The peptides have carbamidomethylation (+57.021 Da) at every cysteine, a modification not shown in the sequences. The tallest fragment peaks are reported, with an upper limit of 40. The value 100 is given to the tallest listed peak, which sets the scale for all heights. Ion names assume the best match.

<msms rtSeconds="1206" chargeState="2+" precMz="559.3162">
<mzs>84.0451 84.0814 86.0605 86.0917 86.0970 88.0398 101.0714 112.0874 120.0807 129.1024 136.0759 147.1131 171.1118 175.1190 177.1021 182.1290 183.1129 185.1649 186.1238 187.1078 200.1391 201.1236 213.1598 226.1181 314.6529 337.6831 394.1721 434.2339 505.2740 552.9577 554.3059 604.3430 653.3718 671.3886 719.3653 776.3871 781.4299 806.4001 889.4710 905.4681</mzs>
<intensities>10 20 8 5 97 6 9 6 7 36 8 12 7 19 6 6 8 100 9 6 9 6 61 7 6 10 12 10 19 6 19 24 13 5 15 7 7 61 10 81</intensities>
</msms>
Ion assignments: 175.1190 [y1 +R]; 434.2339 [y4 +GTT]; 505.2740 [y5 +A]; 604.3430 [y6 +V]; 719.3653 [y7 +D]; 806.4001 [y8 +S]; 905.4681 [y9 +V]; 213.1598 [b2 +VI]; 185.1649 [a2]; 171.1118 [internal-VA]; 187.1078 [internal-VS]; 86.0970 [immonium L/I]; 88.0398 [immonium D]; 112.0874 [immonium R-17]
First choice: VIVSDVAGTTR, very strong
Precursor error: +3.5 ppm
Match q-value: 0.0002
Protein: GTPase Der (der, B0MEB0)
Position in protein: 203-213
Organism: Anaerostipes caccae
Order not fixed by the main ion series: V1-I2, G8-T10

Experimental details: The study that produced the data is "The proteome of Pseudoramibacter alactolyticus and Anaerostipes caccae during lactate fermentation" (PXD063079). Organisms in this study: Anaerostipes caccae and Pseudoramibacter alactolyticus. The protease here was trypsin. Mass spectrometer: Q Exactive. Fragmentation method: HCD.